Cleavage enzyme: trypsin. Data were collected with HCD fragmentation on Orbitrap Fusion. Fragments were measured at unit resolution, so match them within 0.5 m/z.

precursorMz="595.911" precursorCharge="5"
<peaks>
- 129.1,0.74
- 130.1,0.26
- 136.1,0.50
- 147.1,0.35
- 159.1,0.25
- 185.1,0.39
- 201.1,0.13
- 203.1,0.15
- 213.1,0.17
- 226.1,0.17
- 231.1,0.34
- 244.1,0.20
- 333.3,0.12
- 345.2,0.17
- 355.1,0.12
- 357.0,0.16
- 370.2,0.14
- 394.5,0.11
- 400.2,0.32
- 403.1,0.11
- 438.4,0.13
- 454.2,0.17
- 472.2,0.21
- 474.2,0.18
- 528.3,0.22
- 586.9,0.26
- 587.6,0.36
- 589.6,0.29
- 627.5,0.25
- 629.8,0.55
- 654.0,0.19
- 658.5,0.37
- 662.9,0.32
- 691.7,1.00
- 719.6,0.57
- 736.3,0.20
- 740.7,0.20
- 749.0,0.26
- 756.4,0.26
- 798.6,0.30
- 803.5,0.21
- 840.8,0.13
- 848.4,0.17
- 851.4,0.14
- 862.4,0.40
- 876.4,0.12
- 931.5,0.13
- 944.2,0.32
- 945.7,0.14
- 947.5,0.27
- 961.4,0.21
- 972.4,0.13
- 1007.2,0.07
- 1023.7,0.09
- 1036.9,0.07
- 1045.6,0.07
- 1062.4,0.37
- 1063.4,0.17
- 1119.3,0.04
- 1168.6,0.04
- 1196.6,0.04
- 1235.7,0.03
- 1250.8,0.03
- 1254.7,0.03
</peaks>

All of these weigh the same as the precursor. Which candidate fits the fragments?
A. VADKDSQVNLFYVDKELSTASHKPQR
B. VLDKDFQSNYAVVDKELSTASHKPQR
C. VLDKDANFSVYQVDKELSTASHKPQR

Result: C, VLDKDANFSVYQVDKELSTASHKPQR. Per candidate, the matched b and y ions number 11 for A, 14 for B and 17 for C.

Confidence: secure, 99%
Matched peaks: 136.1 -> imm(Y), 185.1 -> a2, 213.1 -> b2, 333.3 -> y5^2, 400.2 -> y3, 438.4 -> b4-H2O, 528.3 -> y4, 629.8 -> y16^3, 662.9 -> y17^3, 691.7 -> y18^3 or y12^2, 749.0 -> y13^2, 756.4 -> b7, 798.6 -> y14^2, 862.4 -> y15^2 or b15^2, 944.2 -> y16^2, 972.4 -> b9-H2O, 1036.9 -> y18^2